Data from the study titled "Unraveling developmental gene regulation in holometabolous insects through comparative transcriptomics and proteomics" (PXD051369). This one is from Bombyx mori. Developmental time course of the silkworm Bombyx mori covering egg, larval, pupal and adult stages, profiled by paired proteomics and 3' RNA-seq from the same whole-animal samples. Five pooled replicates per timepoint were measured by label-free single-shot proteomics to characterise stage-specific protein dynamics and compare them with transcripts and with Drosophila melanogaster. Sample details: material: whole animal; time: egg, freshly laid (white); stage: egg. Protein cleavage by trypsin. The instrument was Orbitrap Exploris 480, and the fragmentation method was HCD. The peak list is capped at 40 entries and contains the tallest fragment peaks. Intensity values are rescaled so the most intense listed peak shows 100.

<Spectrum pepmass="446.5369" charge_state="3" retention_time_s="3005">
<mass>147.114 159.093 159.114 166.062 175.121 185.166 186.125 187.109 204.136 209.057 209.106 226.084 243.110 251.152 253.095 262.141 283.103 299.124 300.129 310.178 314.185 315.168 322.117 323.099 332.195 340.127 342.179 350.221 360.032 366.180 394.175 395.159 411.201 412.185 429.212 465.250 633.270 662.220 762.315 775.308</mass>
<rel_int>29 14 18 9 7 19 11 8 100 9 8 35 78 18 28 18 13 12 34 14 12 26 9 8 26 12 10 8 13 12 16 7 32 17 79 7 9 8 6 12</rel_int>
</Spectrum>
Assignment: KDESEYEFYK
Conf.: 0.60
Runners-up: anything else, 0.40
Assignments:
147.11 → y_1
310.18 → y_2
366.18 → y_5-H2O²⁺